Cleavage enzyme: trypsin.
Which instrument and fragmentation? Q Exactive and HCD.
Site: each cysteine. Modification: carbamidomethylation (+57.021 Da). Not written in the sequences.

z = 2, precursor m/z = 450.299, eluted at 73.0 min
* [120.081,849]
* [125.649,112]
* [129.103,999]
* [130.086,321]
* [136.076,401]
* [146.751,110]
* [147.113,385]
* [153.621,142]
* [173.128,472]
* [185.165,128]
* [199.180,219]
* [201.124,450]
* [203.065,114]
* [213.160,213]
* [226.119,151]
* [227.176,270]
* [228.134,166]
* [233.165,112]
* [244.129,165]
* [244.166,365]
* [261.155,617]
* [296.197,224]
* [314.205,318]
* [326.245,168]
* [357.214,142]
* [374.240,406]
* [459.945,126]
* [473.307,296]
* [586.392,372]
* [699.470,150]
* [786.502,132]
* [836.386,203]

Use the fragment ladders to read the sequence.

The precursor m/z of 450.299 at charge 2+ translates to a neutral mass of 898.583 Da.

y fragments, read from the C-terminus, starting with one water and one proton (19.018):
y1 147.113: +128.095 = K
y2 261.155: +114.042 = N
y3 374.240: +113.085 = L/I
y4 473.307: +99.067 = V
y5 586.392: +113.085 = L/I
y6 699.470: +113.078 = L/I
y7 786.502: +87.032 = S
Remaining mass between the last y ion and MH+: 113.09 = L/I

b series, read from the N-terminus, beginning at a proton (1.007):
b2 201.124: +200.117 = maybe L/I + S, or T + V; order not shown
b3 314.205: +113.081 = L/I

This spectrum was matched to LSILVLNK, which has a computed mass of 898.585 Da. The steps do not tell L from I, so the letters chosen there are not shown by the ladders.

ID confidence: 0.99
Assignments:
y1-H2O	129.103
y1-NH3	130.086
y1	147.113
a2	173.128
int(LV-CO)	185.165
int(IL-CO)	199.180
b2	201.124
int(LV)	213.160
int(IL)	227.176
int(LN)	228.134
y2-NH3	244.129
y2	261.155
b3-H2O	296.197
b3	314.205
int(ILV)	326.245
y3-NH3	357.214
y3	374.240
y4	473.307
y5	586.392
y6	699.470
y7	786.502